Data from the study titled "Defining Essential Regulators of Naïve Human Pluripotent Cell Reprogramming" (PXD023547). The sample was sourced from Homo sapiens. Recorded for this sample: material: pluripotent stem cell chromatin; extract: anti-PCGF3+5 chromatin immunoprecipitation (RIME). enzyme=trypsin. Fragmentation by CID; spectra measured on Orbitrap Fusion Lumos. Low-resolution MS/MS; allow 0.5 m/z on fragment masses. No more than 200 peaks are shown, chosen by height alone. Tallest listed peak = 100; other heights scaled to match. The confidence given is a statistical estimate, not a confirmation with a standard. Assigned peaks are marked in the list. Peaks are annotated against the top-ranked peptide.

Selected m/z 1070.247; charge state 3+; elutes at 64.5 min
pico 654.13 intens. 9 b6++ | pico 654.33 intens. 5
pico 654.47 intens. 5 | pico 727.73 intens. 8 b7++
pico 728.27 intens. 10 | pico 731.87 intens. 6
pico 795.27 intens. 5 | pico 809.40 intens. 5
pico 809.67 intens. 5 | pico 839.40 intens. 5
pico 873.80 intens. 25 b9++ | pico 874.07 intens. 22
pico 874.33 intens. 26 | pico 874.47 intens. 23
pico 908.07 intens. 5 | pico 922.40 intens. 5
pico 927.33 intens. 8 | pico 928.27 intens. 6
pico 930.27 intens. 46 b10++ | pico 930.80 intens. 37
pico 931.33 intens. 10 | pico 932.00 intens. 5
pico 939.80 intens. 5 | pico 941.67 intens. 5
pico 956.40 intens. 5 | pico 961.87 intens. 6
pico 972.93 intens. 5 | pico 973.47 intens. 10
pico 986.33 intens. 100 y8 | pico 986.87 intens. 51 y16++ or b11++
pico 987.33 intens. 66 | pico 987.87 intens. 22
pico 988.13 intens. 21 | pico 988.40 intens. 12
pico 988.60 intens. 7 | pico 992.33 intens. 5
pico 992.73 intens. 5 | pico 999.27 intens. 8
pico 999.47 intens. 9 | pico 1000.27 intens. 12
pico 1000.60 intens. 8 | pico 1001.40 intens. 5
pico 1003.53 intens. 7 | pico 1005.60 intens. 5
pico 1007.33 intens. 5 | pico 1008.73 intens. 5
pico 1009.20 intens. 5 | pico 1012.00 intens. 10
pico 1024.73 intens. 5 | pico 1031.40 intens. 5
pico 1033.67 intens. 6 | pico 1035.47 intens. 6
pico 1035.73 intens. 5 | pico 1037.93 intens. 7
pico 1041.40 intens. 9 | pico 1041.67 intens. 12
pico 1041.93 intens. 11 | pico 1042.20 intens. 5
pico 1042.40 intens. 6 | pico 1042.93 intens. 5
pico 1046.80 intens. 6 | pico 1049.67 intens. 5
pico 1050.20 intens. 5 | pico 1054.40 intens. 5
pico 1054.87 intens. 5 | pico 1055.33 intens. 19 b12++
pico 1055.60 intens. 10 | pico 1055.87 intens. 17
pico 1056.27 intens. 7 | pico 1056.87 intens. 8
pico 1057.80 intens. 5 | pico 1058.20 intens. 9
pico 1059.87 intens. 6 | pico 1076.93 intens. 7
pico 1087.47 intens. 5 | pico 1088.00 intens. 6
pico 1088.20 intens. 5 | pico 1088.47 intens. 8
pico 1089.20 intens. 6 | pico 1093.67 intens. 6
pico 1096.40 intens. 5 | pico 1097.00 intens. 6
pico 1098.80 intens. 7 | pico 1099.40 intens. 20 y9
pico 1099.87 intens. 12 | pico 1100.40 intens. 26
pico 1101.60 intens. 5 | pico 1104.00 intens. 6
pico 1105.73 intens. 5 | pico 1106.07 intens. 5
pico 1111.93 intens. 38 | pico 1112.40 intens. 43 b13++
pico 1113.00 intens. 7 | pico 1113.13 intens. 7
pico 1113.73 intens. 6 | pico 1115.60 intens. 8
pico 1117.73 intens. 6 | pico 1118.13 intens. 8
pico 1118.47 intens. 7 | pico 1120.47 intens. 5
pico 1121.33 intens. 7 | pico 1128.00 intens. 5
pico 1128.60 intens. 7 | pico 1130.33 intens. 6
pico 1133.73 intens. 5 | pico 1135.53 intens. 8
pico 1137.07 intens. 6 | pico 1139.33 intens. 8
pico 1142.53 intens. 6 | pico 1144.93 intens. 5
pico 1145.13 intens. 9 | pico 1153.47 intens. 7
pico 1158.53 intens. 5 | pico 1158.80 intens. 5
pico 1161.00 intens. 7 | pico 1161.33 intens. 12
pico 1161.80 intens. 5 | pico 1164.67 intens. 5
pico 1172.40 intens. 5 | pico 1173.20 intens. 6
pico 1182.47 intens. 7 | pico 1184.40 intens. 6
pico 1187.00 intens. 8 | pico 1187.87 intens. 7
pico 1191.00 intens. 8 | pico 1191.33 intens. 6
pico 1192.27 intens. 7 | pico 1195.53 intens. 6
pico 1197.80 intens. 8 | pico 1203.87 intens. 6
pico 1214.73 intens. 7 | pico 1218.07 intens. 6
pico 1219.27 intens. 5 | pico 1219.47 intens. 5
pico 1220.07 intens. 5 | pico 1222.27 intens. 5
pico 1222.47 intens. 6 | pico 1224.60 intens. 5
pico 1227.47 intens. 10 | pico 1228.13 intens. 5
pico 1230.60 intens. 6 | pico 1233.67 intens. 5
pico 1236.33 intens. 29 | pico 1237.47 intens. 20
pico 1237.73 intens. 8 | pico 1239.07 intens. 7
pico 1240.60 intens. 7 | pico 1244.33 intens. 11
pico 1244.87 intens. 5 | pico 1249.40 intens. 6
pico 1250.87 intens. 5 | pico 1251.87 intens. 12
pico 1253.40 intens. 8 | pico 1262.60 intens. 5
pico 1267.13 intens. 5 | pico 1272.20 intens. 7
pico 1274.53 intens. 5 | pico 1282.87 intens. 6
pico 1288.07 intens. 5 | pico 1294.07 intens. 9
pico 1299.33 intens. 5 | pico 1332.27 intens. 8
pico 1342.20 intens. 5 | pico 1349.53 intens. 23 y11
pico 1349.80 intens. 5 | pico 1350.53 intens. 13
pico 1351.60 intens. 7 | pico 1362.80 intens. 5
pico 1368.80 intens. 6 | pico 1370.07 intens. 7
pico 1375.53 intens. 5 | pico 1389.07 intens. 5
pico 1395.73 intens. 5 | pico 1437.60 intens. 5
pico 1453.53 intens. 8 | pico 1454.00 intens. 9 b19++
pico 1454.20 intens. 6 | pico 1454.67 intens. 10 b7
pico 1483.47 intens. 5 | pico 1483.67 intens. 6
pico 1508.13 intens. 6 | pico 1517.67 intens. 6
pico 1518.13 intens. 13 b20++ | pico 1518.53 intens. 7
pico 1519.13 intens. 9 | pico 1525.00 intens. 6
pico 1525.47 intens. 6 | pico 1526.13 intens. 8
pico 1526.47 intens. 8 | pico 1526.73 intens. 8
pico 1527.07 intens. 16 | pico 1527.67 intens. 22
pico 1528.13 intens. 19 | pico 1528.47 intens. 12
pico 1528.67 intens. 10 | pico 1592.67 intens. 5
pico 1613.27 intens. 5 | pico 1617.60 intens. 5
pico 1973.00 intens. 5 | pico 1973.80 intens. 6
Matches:
1. [TMTpro]-K[TMTpro]EQQNAFYEILHLPNLTEEQR [99%]
PTMs: a TMTpro tag on the N-terminus and a TMTpro tag on K1
Molecular formula: C131[13C]14H228N34[15N]4O43
Intensity explained: 20%
Cleavages seen: 8 of 20
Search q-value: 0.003
Species: Staphylococcus aureus
Observed mass: 3207.719 Da
Specificity: one end was not made by the enzyme
Order taken from the database: K1-A6, Y8-E9, L11-H12, P14-E19